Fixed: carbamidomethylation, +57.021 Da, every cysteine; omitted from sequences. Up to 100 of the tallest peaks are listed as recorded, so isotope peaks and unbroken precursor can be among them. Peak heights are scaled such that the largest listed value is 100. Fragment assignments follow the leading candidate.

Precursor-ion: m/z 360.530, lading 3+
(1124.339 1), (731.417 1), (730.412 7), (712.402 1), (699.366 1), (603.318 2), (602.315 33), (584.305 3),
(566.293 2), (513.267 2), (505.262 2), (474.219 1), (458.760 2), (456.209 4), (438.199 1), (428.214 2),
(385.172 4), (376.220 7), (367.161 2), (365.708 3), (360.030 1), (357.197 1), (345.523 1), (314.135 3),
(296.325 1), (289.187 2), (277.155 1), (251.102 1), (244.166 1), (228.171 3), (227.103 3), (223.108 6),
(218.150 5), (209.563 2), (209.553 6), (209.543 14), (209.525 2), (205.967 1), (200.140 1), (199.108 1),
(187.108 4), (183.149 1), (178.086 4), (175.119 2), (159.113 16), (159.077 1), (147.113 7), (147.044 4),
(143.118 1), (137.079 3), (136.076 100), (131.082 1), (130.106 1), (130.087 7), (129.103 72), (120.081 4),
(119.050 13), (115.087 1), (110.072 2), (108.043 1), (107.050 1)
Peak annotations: 147.113 = y1 | 218.150 = y2 | 289.187 = y3 | 376.220 = y4 | 505.262 = y5 | 602.315 = y6 | 730.412 = y7 | 365.708 = y7^2 | 458.760 = y9^2 | 251.102 = b2 | 129.103 = y1-H2O | 130.087 = y1-NH3 | 200.140 = y2-H2O | 584.305 = y6-H2O | 712.402 = y7-H2O | 357.197 = y7-NH3^2 | 223.108 = a2 | 131.082 = internal-SA-CO | 159.077 = internal-SA | 159.113 = internal-SV-CO | 187.108 = internal-SV | 199.108 = internal-PE-CO | 227.103 = internal-PE | 228.171 = internal-VK | 314.135 = internal-PES | 385.172 = internal-PESA | 456.209 = internal-PESAA | 136.076 = Imm-Y | 130.106 = y1-H2O 13C | 137.079 = Imm-Y 13C | 603.318 = y6 13C | 731.417 = y7 13C
Candidate peptides:
  YSVKPESAAK, confident
Mods: none
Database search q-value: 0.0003
Protein: Large ribosomal subunit protein uL22 (BOX15_Mlig017908g1, A0A267DDW6)
Position in protein: 4-13
Taxon: Macrostomum lignano
Residues the ladder does not order: none

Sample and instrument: Species sampled: Macrostomum lignano. Experimental condition: strain: DV1; material: tail tissue; extract: deglycosylated. Digest: trypsin. Recorded with HCD fragmentation (instrument: Q Exactive).